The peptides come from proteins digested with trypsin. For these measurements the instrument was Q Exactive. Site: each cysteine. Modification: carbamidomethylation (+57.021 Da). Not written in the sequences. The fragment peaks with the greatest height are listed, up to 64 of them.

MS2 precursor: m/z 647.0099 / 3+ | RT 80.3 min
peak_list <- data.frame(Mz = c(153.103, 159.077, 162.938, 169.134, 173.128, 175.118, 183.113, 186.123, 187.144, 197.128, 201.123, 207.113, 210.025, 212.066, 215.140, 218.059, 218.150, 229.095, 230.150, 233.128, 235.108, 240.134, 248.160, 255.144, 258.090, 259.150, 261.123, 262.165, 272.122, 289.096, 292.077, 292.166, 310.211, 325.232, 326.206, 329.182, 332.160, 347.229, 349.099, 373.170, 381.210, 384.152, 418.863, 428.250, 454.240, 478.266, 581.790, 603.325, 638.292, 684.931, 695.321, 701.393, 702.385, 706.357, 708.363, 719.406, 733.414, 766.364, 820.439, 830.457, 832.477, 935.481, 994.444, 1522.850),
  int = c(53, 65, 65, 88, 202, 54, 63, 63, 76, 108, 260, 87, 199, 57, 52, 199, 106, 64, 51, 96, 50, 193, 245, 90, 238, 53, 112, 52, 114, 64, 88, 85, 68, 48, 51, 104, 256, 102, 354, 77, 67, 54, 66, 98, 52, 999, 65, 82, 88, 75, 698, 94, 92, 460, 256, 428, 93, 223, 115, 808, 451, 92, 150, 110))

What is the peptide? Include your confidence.
* YKTLNVLINNAGCMVTK (near certain, 99%)

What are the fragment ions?
478.27  y4
695.32  y6
719.41  b6
349.10  int(GCM)
708.36  y13-H2O++
248.16  y2
766.36  y7
994.44  y9
329.18  int(TLN)
347.23  y3
428.25  int(TLNV)
701.39  b6-H2O
702.39  b6-NH3
638.29  y5
292.17  b2
289.10  int(AGC)
230.15  y2-H2O

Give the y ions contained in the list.
y2, y3, y4, y5, y6, y7 and y9.

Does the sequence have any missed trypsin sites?
1 altogether: after K2.

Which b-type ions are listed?
b2 and b6.

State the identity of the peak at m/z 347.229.
m/z 347.229: y3, the last 3 residues (VTK), charge 1+.